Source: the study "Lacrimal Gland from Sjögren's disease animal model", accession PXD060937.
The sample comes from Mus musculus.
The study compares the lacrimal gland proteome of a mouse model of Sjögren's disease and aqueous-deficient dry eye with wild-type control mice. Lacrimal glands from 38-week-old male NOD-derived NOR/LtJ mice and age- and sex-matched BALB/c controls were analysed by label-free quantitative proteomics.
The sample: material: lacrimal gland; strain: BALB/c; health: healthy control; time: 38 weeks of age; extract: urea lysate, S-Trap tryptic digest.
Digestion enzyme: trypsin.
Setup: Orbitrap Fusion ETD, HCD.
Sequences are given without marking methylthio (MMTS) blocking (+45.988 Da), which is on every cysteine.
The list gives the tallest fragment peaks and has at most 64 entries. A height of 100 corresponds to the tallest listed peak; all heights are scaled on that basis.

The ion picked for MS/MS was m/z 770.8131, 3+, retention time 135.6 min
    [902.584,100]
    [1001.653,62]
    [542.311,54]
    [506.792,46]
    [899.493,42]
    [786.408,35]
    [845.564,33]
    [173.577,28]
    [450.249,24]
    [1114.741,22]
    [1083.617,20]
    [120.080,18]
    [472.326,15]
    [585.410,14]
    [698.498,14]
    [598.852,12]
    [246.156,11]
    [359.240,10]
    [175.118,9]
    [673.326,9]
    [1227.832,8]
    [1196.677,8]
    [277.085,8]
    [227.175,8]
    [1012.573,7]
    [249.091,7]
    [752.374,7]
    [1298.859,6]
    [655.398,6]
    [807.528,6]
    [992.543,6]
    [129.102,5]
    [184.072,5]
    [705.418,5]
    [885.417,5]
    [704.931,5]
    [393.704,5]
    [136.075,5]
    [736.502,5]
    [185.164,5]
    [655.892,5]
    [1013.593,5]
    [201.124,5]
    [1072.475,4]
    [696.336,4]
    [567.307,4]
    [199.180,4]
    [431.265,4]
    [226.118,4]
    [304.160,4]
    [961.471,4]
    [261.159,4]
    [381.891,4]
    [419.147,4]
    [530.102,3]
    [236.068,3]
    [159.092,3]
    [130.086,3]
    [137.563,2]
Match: M(ox)EPSVLLLLALLVGFLLLLAR
Confidence: 0.99
Modifications: oxidation on M1; Share of listed intensity explained: 61%; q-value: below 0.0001; Neutral mass: 2309.417 Da
Interpreted peaks:
    [902.584,100] <y8>
    [1001.653,62] <y9>
    [542.311,54] <?>
    [506.792,46] <?>
    [899.493,42] <b8>
    [786.408,35] <b7>
    [845.564,33] <y7>
    [173.577,28] <?>
    [450.249,24] <?>
    [1114.741,22] <y10>
    [1083.617,20] <b10>
    [120.080,18] <imm(F)>
    [472.326,15] <y4>
    [585.410,14] <y5>
    [698.498,14] <y6>
    [598.852,12] <?>
    [246.156,11] <y2>
    [359.240,10] <y3>
    [175.118,9] <y1>
    [673.326,9] <b6>
    [1227.832,8] <y11>
    [1196.677,8] <?>
    [277.085,8] <b2>
    [227.175,8] <internal-LL>
    [1012.573,7] <b9>
    [249.091,7] <a2>
    [752.374,7] <?>
    [1298.859,6] <y12>
    [655.398,6] <?>
    [807.528,6] <?>
    [992.543,6] <?>
    [129.102,5] <?>
    [184.072,5] <?>
    [705.418,5] <?>
    [885.417,5] <?>
    [704.931,5] <?>
    [393.704,5] <?>
    [136.075,5] <?>
    [736.502,5] <?>
    [185.164,5] <?>
    [655.892,5] <?>
    [1013.593,5] <?>
    [201.124,5] <?>
    [1072.475,4] <?>
    [696.336,4] <?>
    [567.307,4] <?>
    [199.180,4] <internal-LL-28>
    [431.265,4] <internal-GFLL>
    [226.118,4] <?>
    [304.160,4] <?>
    [961.471,4] <?>
    [261.159,4] <internal-FL>
    [381.891,4] <?>
    [419.147,4] <?>
    [530.102,3] <?>
    [236.068,3] <?>
    [159.092,3] <?>
    [130.086,3] <?>
    [137.563,2] <?>